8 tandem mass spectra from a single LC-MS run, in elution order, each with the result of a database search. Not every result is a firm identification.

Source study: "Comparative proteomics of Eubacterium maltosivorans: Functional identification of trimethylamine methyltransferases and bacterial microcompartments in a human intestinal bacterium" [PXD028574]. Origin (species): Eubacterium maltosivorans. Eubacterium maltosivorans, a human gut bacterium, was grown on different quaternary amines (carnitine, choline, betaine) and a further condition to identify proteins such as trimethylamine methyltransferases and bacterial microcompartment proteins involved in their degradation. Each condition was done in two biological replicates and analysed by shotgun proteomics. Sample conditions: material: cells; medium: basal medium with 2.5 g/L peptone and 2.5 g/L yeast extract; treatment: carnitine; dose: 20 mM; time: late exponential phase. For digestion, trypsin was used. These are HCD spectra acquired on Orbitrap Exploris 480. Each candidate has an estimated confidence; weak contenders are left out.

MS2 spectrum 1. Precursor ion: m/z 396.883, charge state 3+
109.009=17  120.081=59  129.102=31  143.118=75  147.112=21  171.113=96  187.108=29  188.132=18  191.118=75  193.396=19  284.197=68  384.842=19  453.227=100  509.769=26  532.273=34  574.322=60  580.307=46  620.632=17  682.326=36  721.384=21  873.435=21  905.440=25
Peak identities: 147.112 is y1 +K, 905.440 is y7, 453.227 is y7^2+, 509.769 is y8^2+ +I, 171.113 is b2 +AV, 284.197 is b3 +I, 129.102 is y1-H2O, 143.118 is a2, 120.081 is imm F
ID: AVIPFRDENK
Certainty: 90%
Not ruled out: -
Matched intensity: 55% | Order taken from the database: A1-V2, P4-N9

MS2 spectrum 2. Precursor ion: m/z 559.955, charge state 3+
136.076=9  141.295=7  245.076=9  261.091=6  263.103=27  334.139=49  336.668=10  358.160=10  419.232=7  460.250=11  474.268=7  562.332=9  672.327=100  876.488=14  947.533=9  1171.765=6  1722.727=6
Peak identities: 562.332 is y5, 876.488 is y9, 947.533 is y10 +A, 474.268 is y10^2+, 358.160 is b3 +LDE
ID: LDELMEASGGIGTTKR
Certainty: 90%
Not ruled out: -
Matched intensity: 17% | Order taken from the database: L1-E3, L4-E6, S8-I11, G12-R16

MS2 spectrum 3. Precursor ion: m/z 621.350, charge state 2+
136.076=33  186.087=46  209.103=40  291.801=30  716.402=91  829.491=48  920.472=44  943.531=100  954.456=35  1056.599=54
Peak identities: 716.402 is y6, 829.491 is y7 +I, 943.531 is y8 +N, 1056.599 is y9 +L, 186.087 is b2 +NA
ID: NALNIQNVSLR
Certainty: 90%
Not ruled out: -
Matched intensity: 65% | Order taken from the database: N1-A2, Q6-R11

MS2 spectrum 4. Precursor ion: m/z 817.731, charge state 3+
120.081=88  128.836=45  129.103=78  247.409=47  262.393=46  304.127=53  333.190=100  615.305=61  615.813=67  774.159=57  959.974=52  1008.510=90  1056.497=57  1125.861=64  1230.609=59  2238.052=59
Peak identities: 333.190 is y2 +WK, 615.305 is y10^2+, 959.974 is y16^2+, 1008.510 is y17^2+ +P, 129.103 is y1-H2O, 304.127 is b3-H2O, 120.081 is imm F
ID: SSFNPFDEKGIPVEKQAEDWK
Certainty: 60%
Not ruled out: -

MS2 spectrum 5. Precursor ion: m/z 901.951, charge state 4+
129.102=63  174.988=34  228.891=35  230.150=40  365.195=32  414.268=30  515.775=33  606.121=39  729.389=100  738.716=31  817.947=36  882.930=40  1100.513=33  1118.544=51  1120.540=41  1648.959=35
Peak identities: 729.389 is y6, 365.195 is y6^2+, 515.775 is y9^2+ +TTV, 882.930 is y15^2+, 230.150 is b2 +TK, 414.268 is b4 +AL
ID: TKALEMKPLETQENQVANWEYATTVPVKDDR
Certainty: 60%
Not ruled out: -

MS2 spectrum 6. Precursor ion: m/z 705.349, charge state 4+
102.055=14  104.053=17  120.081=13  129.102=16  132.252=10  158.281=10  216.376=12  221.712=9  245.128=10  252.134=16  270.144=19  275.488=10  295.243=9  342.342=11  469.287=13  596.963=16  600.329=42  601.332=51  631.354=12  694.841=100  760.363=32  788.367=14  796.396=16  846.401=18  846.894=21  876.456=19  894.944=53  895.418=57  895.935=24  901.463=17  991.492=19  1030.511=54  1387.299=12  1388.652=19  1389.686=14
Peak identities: 601.332 is y5, 876.456 is y7 +FQ, 991.492 is y8 +D, 694.841 is y12^2+, 760.363 is y13^2+ +M, 846.401 is y15^2+ +TA, 894.944 is y16^2+ +P, 596.963 is y16^3+, 469.287 is b4, 600.329 is b5 +M, 901.463 is b8 +PFG, 1030.511 is b9 +E, 245.128 is internal PF, 252.134 is internal PTA-H2O, 270.144 is internal PTA, 102.055 is imm E, 104.053 is imm M, 120.081 is imm F
ID: LRAQMPFGEPTAMPGDKDFQPLSER
Certainty: 90%
Not ruled out: -
Matched intensity: 65% | Order taken from the database: L1-Q4, P6-G8, T11-A12, P14-K17, F19-Q20, P21-R25

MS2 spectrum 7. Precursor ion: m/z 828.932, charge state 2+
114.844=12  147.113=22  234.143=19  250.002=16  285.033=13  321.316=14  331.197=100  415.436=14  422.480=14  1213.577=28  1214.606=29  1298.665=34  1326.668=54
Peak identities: 147.113 is y1 +K, 234.143 is y2 +S, 331.197 is y3 +P, 1213.577 is b10, 1326.668 is b11 +I, 1298.665 is a11
ID: DVDRELWELGIPSK
Certainty: 90%
Not ruled out: -
Matched intensity: 70% | Order taken from the database: D1-G10

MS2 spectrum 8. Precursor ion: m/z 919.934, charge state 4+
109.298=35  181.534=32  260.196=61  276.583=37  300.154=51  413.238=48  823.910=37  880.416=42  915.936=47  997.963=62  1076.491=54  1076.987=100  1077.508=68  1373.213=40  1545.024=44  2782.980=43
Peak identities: 260.196 is y2 +LK, 880.416 is y16^2+, 915.936 is y17^2+ +A, 1076.491 is y20^2+ +GTY, 300.154 is b3 +ELG, 413.238 is b4 +L, 1076.987 is y20^2+ M+1
ID: ELGLPEITDEEVEAGTYANGSQDMPDRDVVADLK
Certainty: 60%
Not ruled out: -